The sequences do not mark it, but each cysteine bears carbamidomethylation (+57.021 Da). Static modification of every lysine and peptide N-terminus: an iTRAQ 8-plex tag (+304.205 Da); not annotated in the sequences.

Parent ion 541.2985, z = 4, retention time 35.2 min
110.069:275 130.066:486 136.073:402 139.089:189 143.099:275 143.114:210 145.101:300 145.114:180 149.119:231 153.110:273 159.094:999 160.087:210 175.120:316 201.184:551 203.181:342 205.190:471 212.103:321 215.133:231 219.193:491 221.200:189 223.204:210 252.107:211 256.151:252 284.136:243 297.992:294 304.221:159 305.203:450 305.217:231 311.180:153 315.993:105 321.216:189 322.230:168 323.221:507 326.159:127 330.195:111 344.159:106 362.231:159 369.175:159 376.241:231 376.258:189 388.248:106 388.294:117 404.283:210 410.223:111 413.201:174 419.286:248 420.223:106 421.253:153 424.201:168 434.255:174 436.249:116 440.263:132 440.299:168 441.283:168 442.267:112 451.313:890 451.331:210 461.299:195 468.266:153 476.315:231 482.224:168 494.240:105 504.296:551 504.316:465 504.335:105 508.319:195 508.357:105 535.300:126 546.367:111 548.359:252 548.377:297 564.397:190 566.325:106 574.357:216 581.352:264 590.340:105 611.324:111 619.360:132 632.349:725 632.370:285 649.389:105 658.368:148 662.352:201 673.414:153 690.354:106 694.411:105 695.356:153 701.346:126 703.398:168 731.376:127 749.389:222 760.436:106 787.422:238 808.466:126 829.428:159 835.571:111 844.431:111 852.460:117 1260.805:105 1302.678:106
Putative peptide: unidentified

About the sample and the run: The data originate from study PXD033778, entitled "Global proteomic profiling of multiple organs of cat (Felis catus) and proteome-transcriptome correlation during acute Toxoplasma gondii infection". Origin (species): Felis catus. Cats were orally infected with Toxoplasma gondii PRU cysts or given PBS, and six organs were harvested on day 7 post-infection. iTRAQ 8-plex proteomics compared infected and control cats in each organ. Experimental condition: time: 7 days post-infection. Enzymatic digestion was performed using trypsin. Instrument for these spectra: TripleTOF 5600.